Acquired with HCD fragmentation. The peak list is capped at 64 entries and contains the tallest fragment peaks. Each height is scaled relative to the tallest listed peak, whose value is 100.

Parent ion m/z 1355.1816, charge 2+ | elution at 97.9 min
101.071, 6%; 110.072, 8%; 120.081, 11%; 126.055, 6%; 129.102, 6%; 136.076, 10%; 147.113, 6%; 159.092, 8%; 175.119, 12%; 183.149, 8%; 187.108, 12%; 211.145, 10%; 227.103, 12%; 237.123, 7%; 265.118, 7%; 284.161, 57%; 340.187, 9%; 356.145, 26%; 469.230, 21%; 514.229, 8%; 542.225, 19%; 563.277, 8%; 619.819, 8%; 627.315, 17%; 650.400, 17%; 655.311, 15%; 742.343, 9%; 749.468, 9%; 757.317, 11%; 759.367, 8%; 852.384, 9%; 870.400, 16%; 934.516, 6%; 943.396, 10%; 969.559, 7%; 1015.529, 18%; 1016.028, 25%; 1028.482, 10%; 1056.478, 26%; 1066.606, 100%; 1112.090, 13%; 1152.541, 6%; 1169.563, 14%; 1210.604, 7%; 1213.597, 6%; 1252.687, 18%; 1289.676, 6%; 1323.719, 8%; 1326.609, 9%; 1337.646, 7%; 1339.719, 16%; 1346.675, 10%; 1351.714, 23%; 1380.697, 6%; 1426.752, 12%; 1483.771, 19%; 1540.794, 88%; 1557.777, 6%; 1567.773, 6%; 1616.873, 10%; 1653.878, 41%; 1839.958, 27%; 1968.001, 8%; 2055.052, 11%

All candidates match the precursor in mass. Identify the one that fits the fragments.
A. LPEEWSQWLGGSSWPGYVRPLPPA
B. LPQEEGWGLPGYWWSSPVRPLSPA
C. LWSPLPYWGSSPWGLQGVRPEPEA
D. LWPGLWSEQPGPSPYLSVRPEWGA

A: LPEEWSQWLGGSSWPGYVRPLPPA. Ion types: b and y; matched: 24 for A, 2 for B, 1 for C and 0 for D.

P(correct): 99%
Annotated peaks: y2 at 187.108, y3 at 284.161, y6 at 650.400, y7 at 749.468, y9 at 969.559, y10 at 1066.606, y11 at 1252.687, y12 at 1339.719, y13 at 1426.752, y14 at 1483.771, y15 at 1540.794, y16 at 1653.878, y17 at 1839.958, y18 at 1968.001, y19 at 2055.052, b2 at 211.145, b3 at 340.187, b4 at 469.230, b5 at 655.311, b6 at 742.343, b7 at 870.400, b8 at 1056.478, b9 at 1169.563, b21(2+) at 1213.597, b7-18 at 852.384, b9-17 at 1152.541, a2 at 183.149, a5 at 627.315, a8 at 1028.482, prec-17(2+) at 1346.675, int(PE) at 227.103, int(PEE) at 356.145, int(PEEW) at 542.225, int(PEEWSQ) at 757.317, imm(Q) at 101.071, imm(Y) at 136.076, imm(W) at 159.092